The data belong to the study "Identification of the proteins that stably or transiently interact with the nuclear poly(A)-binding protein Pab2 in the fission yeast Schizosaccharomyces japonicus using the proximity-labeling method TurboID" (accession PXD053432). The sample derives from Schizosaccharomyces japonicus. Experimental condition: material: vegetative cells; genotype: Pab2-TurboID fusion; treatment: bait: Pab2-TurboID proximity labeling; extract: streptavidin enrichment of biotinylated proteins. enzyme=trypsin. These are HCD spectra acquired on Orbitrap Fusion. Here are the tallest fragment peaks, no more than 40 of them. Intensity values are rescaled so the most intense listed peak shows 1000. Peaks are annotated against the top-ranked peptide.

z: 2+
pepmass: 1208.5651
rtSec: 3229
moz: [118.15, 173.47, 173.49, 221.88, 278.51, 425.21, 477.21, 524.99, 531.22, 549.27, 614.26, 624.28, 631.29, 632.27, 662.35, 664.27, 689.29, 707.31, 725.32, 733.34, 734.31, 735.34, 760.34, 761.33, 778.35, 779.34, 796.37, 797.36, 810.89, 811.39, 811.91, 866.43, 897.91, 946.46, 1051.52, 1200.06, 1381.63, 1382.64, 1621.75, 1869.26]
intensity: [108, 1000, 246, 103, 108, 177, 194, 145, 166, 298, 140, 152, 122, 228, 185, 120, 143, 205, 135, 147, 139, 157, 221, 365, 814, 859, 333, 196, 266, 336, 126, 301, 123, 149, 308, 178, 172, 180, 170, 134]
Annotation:
- 549.27: y4
- 624.28: b6
- 662.35: y5
- 707.31: b7-H2O
- 725.32: b7
- 778.35: b8-H2O
- 779.34: b8-NH3
- 796.37: b8
- 810.89: y15^2
- 866.43: y7
- 946.46: b10-H2O
- 1051.52: y9
- 1200.06: parent-NH3^2
- 1381.63: y12
- 1382.64: y12 isotope
Leading candidate: FTGFGNTAPAASNEGQGFLDTWK - 90%
PTMs: none | Elemental formula: C109H154N28O35 | Monoisotopic mass: 2415.1131 Da | Explained intensity: 47% | Bonds covered: 8 of 22 | Protein match: GTPase activating protein (SJAG_03268, B6K3S7) | Measured neutral mass: 2415.116 Da | Order not fixed by the main ion series: F1-N6, P9-A11, S12-E14, G15-Q16, G17-F18, D20-K23